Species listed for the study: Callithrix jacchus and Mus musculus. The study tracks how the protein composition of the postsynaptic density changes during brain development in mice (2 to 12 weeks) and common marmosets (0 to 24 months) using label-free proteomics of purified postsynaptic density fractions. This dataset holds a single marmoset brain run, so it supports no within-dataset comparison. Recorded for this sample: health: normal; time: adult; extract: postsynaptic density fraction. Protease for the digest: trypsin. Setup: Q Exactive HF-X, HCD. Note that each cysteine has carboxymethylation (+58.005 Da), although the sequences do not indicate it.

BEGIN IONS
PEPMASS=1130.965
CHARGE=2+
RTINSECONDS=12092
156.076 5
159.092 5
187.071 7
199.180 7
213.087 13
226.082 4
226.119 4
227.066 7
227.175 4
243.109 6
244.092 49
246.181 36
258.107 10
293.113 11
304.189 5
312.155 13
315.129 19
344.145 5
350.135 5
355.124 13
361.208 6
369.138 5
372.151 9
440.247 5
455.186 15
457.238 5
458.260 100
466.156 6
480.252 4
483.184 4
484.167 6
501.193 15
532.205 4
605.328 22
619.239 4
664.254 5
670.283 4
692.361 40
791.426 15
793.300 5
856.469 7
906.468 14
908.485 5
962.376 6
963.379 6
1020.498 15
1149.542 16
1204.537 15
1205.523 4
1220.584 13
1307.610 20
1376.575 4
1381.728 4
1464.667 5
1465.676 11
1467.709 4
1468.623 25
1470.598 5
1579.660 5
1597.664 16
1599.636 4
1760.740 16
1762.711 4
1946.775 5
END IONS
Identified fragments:
- 458.260: y4
- 244.092: b2
- 692.361: y6
- 246.181: y2
- 1468.623: y13
- 605.328: y5
- 1307.610: y12
- 315.129: b3
- 1760.740: y15
- 1597.664: y14
- 1149.542: y10
- 1020.498: y9
- 791.426: y7
- 501.193: b5
- 1220.584: y11
- 312.155: int(PDV)
- 355.124: b4-NH3
- 213.087: int(PD)
- 293.113: int(EY)
- 258.107: int(AGE)
- 372.151: b4
- 227.066: b2-NH3
- 187.071: int(GE)
- 484.167: b5-NH3
- 361.208: y3
- 440.247: y4-H2O
- 664.254: b6
- 350.135: int(GEY)
- 1579.660: y14-H2O
- 793.300: b7
- 226.082: b2-H2O
- 483.184: b5-H2O
Best match: DQAGEYECSAENDVSFPDVK
Certainty: very strong
Modifications: only the fixed ones
Share of listed intensity explained: 74%
Cleavages seen: 16 of 19